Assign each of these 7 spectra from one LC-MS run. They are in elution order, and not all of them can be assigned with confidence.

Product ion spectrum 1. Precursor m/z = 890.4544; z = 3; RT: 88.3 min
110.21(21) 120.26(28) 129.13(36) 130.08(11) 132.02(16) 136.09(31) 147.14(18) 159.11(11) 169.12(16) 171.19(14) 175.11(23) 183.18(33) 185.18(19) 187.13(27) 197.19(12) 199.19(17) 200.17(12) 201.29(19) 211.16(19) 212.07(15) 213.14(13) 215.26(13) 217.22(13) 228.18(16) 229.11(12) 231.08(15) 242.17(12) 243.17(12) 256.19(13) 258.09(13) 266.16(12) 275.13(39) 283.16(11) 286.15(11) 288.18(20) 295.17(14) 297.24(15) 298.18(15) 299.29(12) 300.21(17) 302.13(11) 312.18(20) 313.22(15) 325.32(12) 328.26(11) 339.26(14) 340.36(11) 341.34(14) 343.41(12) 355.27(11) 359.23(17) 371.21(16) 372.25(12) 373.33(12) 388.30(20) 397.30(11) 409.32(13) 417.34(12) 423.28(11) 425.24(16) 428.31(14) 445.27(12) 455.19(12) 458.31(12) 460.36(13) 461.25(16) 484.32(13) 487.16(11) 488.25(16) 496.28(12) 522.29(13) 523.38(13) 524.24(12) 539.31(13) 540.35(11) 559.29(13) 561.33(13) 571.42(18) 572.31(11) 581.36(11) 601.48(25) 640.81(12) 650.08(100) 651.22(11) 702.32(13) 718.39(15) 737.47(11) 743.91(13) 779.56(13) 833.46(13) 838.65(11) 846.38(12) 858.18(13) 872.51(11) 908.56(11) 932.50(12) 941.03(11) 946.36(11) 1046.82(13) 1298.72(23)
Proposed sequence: NC[Carbamidomethyl]IGAADLMLTPLPPATVDFHSSLK with an M+1 precursor
Probability: 99%
Runners-up: nothing close
Monoisotopic mass: 2667.3400 Da; Precursor neutral mass: 2668.341 Da (M+1 peak)
Assigned peaks: 110.21 (imm H), 120.26 (imm F), 129.13 (y1-H2O+), 147.14 (y1+), 243.17 (y2-NH3+), 258.09 (b2-NH3+), 275.13 (b2+), 371.21 (b3-NH3+), 388.30 (b3+), 445.27 (b4+), 488.25 (a5+), 559.29 (a6+), 571.42 (y5+), 601.48 (y11++), 650.08 (y12++), 702.32 (b7+), 718.39 (y6+), 833.46 (y7+), 932.50 (y8+), 946.36 (b9+), 1298.72 (y12+)

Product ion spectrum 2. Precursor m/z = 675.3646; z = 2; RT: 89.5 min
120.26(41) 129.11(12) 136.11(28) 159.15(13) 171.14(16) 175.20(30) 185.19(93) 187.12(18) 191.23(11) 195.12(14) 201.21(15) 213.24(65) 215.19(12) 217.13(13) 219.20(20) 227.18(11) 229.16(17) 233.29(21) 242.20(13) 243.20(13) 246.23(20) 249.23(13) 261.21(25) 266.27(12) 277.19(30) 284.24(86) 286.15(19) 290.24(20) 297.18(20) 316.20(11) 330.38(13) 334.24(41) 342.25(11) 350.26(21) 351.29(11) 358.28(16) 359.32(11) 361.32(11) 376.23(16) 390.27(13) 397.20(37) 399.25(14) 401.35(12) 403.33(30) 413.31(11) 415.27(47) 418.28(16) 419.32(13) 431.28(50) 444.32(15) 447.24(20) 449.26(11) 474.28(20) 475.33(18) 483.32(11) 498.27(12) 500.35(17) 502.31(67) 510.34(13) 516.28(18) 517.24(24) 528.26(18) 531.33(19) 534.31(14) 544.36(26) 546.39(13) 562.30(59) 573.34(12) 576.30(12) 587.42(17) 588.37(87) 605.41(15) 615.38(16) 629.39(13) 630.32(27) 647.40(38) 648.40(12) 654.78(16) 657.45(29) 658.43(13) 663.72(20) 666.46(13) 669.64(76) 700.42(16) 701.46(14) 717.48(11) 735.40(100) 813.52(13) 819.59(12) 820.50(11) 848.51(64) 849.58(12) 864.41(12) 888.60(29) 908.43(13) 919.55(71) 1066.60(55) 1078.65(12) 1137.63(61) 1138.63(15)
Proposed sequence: [Acetyl]-AVAFALFGLQDR
Probability: 90%
Runners-up: nothing close
Monoisotopic mass: 1348.7139 Da; Precursor neutral mass: 1348.715 Da
Assigned peaks: 120.26 (imm F), 175.20 (y1+), 185.19 (a2+), 195.12 (b2-H2O+), 213.24 (b2+), 266.27 (b3-H2O+), 284.24 (b3+), 290.24 (y2+), 403.33 (a4+), 413.31 (b4-H2O+), 418.28 (y3+), 431.28 (b4+), 474.28 (a5+), 502.31 (b5+), 531.33 (y4+), 588.37 (y5+), 615.38 (b6+), 666.46 (p-H2O++), 735.40 (y6+), 848.51 (y7+), 849.58 (y7+ M+1), 919.55 (y8+), 1066.60 (y9+), 1137.63 (y10+), 1138.63 (y10+ M+1)

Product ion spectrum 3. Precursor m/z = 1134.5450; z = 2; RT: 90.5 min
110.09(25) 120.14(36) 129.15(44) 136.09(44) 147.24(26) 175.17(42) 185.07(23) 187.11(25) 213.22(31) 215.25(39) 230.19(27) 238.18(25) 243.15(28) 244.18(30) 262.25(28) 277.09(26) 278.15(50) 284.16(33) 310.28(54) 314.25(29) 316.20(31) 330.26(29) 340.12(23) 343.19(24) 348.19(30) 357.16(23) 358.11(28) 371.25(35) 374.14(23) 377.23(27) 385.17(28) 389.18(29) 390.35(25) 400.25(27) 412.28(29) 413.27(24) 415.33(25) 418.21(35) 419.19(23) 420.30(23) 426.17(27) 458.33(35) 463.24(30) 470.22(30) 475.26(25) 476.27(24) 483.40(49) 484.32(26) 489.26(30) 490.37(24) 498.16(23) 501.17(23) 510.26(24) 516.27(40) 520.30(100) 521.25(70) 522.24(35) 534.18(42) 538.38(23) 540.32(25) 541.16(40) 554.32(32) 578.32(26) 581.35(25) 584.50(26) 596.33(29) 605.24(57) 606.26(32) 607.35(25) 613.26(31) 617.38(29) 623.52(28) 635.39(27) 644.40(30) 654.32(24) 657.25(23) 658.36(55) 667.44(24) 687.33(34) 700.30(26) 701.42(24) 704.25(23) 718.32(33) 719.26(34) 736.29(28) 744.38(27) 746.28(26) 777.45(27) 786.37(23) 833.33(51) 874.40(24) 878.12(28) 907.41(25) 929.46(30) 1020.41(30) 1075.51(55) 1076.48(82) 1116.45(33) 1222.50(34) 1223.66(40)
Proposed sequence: DAEM[Oxidation]AALDIVFPQYGFAQHK with an M+1 precursor
Probability: 99%
Runners-up: nothing close
Monoisotopic mass: 2266.0729 Da; Precursor neutral mass: 2267.075 Da (M+1 peak)
Assigned peaks: 110.09 (imm H), 120.14 (imm F), 129.15 (y1-H2O+), 136.09 (imm Y), 147.24 (y1+), 187.11 (b2+), 284.16 (y2+), 316.20 (b3+), 412.28 (y3+), 463.24 (b4+), 483.40 (y4+), 516.27 (b5-H2O+), 534.18 (b5+), 605.24 (b6+), 687.33 (y6+), 700.30 (b7-H2O+), 718.32 (b7+), 833.33 (b8+), 1075.51 (y9+), 1076.48 (y19++), 1222.50 (y10+)

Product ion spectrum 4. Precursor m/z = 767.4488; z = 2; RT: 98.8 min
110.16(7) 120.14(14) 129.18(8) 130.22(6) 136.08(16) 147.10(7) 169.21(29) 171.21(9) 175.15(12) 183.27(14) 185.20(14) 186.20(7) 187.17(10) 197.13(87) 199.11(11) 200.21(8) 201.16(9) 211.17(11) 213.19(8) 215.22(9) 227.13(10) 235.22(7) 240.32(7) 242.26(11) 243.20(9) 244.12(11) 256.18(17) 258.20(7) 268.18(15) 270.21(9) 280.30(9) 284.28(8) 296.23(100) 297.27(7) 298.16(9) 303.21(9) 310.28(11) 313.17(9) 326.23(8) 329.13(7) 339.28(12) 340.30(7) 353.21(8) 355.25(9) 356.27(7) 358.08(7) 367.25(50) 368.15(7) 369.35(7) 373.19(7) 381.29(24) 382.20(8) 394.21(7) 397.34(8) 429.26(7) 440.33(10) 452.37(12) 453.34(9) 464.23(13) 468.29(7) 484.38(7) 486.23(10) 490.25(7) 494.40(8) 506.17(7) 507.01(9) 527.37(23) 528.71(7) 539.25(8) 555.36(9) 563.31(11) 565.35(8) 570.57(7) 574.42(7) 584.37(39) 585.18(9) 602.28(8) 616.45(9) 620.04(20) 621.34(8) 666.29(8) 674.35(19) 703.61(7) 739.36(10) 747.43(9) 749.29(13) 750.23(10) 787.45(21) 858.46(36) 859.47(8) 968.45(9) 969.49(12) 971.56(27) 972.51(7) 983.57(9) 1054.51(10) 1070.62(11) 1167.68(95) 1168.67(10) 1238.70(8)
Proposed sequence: [Delta:H(2)C(2)]-LGVAPVLALFSHQR
Probability: 90%
Runners-up: nothing close
Monoisotopic mass: 1532.8827 Da; Precursor neutral mass: 1532.883 Da
Assigned peaks: 110.16 (imm H), 120.14 (imm F), 169.21 (a2+), 175.15 (y1+), 197.13 (b2+), 268.18 (a3+), 296.23 (b3+), 303.21 (y2+), 339.28 (a4+), 367.25 (b4+), 368.15 (b4+ M+1), 440.33 (y3+), 464.23 (b5+), 527.37 (y4+), 563.31 (b6+), 584.37 (y10++), 620.04 (y11++), 674.35 (y5+), 747.43 (b8+), 787.45 (y6+), 858.46 (y7+), 859.47 (y7+ M+1), 971.56 (y8+), 972.51 (y8+ M+1), 1070.62 (y9+), 1167.68 (y10+), 1168.67 (y10+ M+1), 1238.70 (y11+)

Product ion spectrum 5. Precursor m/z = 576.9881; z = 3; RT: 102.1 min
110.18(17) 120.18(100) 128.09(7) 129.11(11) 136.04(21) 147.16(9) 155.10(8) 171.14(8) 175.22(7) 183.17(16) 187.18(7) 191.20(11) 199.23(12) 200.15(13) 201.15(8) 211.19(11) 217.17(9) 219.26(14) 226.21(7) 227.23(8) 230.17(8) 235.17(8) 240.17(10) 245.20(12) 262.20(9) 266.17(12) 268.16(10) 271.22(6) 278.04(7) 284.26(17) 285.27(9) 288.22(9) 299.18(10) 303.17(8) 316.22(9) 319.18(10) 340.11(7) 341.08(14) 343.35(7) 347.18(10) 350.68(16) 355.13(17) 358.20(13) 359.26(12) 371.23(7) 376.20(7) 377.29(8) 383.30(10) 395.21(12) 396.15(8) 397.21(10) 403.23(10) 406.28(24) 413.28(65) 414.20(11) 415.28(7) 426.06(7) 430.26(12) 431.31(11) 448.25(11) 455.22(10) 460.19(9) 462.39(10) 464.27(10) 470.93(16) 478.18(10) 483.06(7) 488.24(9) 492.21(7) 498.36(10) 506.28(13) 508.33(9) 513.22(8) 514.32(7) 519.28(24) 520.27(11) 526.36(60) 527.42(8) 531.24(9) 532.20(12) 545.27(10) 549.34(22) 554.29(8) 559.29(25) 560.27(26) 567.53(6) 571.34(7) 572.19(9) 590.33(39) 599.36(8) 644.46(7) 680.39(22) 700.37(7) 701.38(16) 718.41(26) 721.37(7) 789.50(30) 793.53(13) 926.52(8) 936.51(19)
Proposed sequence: [Acetyl]-IQELPGIFAQALSTAK
Probability: 85%
Runners-up: nothing close
Monoisotopic mass: 1727.9458 Da; Precursor neutral mass: 1727.942 Da
Assigned peaks: 120.18 (imm F), 128.09 (a1+), 129.11 (y1-H2O+), 147.16 (y1+), 200.15 (y2-H2O+), 266.17 (b2-H2O+), 284.26 (b2+), 319.18 (y3+), 395.21 (b3-H2O+ or y8++), 406.28 (y4+), 413.28 (b3+), 414.20 (b3+ M+1), 470.93 (b8++), 506.28 (b9++), 508.33 (b4-H2O+), 519.28 (y5+), 520.27 (y5+ M+1), 526.36 (b4+), 527.42 (b4+ M+1), 590.33 (y6+), 680.39 (b6+), 700.37 (y7-H2O+), 701.38 (y7-NH3+), 718.41 (y7+), 789.50 (y8+), 793.53 (b7+), 936.51 (y9+)

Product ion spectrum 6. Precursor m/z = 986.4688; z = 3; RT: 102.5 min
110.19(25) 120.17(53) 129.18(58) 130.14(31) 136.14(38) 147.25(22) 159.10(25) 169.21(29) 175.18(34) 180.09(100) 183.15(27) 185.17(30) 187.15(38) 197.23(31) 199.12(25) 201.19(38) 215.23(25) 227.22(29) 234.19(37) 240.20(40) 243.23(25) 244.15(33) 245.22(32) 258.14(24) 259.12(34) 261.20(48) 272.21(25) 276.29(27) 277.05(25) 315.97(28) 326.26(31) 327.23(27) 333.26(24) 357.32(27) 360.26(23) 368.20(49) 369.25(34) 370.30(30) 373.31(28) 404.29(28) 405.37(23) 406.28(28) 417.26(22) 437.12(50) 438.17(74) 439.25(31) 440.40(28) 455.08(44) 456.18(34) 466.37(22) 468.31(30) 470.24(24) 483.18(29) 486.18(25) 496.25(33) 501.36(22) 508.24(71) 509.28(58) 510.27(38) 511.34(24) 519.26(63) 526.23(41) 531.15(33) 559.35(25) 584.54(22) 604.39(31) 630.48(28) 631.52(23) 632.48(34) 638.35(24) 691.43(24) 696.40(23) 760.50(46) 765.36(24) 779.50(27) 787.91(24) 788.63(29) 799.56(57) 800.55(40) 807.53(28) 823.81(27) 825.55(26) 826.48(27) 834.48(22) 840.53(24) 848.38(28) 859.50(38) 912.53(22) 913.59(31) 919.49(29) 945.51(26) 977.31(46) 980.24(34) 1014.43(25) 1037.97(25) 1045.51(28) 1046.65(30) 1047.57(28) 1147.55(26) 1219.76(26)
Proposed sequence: LM[Oxidation]EEISYNASDLHGQNITIDAEYVSK with an M+1 precursor
Probability: 99%
Runners-up: nothing close
Monoisotopic mass: 2955.3808 Da; Precursor neutral mass: 2956.385 Da (M+1 peak)
Assigned peaks: 110.19 (imm H), 129.18 (y1-H2O+), 136.14 (imm Y), 147.25 (y1+), 234.19 (y2+), 243.23 (b2-H2O+), 261.20 (b2+), 333.26 (y3+), 406.28 (y7++), 496.25 (y4+), 519.26 (b4+), 632.48 (b5+), 696.40 (y6+), 760.50 (b13++), 787.91 (y14++), 945.51 (y17++), 980.24 (p-H2O+++), 1037.97 (y19++), 1219.76 (y22++)

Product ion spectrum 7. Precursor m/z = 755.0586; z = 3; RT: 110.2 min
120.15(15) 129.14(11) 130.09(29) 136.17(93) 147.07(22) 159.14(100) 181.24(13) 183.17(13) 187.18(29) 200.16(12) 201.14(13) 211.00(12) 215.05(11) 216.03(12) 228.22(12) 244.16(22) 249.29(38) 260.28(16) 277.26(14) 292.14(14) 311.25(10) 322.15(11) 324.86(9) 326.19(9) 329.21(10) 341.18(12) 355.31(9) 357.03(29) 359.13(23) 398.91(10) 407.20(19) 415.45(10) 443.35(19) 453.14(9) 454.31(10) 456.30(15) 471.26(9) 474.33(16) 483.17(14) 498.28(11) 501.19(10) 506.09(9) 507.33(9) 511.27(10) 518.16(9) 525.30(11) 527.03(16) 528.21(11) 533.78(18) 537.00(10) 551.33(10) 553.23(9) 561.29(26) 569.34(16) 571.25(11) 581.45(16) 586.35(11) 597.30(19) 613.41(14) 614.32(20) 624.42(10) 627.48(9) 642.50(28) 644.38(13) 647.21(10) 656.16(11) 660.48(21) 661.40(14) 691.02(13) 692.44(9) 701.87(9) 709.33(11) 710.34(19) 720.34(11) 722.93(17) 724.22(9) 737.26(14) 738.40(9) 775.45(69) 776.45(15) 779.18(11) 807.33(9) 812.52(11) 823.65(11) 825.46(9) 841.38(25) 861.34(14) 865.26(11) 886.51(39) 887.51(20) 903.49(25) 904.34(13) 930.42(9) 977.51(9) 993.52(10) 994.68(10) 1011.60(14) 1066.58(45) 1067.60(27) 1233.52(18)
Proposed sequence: LTGN[Deamidated]NLLNLGWYQDVSDVLK
Probability: 55%
Runners-up: LTGNN[Deamidated]LLNLGWYQDVSDVLK (40%)
These differ only in where the modification sits.
Precursor neutral mass: 2262.154 Da
Assigned peaks, assuming the first: 129.14 (y1-H2O+), 130.09 (y1-NH3+), 136.17 (imm Y), 147.07 (y1+), 159.14 (imm W), 187.18 (a2+), 215.05 (b2+), 244.16 (a3+), 260.28 (y2+), 456.30 (y4-H2O+), 474.33 (y4+), 501.19 (b5+), 561.29 (y5+), 586.35 (a6+), 597.30 (b6-NH3+), 614.32 (b6+), 660.48 (y6+), 710.34 (b7-NH3+), 775.45 (y7+), 776.45 (y7+ M+1), 825.46 (y14++), 841.38 (b8+), 886.51 (b16-H2O++), 903.49 (y8+), 904.34 (y8+ M+1), 993.52 (b10-H2O+ or b18-H2O++), 1011.60 (b10+), 1066.58 (y9+), 1067.60 (y9+ M+1)

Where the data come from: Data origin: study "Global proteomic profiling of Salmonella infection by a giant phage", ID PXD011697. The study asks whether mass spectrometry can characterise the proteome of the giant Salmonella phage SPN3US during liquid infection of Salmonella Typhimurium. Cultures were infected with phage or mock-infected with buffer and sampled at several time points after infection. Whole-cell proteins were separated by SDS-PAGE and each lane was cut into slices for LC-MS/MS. Sample details: organism: Salmonella enterica serovar Typhimurium; material: cells; medium: M9CA medium with glucose. Digested with trypsin. These spectra were measured on Orbitrap Fusion Lumos. The fragment scans are low resolution (about ±0.5 m/z).